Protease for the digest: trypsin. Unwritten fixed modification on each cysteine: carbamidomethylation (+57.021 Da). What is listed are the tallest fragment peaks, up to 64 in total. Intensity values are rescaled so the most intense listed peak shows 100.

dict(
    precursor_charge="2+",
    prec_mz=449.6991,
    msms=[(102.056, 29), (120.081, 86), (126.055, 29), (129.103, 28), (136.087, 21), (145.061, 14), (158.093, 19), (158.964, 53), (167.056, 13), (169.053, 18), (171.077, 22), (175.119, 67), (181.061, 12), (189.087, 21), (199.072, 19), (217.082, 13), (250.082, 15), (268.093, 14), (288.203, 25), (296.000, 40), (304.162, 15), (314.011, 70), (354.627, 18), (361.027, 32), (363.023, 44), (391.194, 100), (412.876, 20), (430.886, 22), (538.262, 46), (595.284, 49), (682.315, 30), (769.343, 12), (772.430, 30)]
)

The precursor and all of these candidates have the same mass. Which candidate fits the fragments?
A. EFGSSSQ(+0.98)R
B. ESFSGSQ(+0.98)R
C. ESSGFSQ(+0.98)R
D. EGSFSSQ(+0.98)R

The answer is C.

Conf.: 99%
Identified fragments:
175.119 y1
304.162 y2
391.194 y3
538.262 y4
595.284 y5
682.315 y6
769.343 y7
217.082 b2
158.093 y1-NH3
199.072 b2-H2O
102.056 a1
189.087 a2
145.061 int(SG)
120.081 imm. F